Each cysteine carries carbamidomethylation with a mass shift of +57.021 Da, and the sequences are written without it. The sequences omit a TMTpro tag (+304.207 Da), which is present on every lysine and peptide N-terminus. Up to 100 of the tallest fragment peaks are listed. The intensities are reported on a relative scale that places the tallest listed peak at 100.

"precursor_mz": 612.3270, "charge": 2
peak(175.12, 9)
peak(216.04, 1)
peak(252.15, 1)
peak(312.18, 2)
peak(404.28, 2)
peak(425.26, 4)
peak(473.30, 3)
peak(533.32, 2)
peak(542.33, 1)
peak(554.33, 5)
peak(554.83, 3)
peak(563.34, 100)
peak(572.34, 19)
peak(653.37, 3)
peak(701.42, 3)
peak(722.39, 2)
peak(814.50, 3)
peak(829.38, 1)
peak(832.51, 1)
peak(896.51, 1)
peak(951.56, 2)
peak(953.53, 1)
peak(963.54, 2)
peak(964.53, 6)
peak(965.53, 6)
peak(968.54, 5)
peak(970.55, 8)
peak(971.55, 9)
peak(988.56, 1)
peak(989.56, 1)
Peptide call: VS[Phospho]VELHR
Match confidence: confident
Runners-up: none close
Chemical formula: C44[13C]7H88N13[15N]2O17P; Intensity explained: 63%; Backbone bonds with an ion: 5 of 6; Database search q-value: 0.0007; Source protein: Cadherin EGF LAG seven-pass G-type receptor 1 (CELSR1, Q9NYQ6); Residues: 2888-2894; Species: Homo sapiens; Order not shown by the fragments: V3-E4
Peak assignments: 175.12 y1, 312.18 y2, 404.28 b1, 425.26 y3, 473.30 b2-H3PO4, 563.34 prec-H3PO4(2+), 653.37 y5, 701.42 b4-H3PO4, 722.39 y6-H3PO4, 814.50 b5-H3PO4, 951.56 b6-H3PO4

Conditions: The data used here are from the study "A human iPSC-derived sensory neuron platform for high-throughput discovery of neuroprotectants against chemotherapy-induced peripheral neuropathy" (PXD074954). Sample source (organism): Homo sapiens. Sample conditions: run type: fraction series; extract: Fe-NTA phosphopeptide enrichment; fraction: 11. Proteolysis was carried out with trypsin. MS2 spectra: HCD, acquired on Orbitrap Ascend.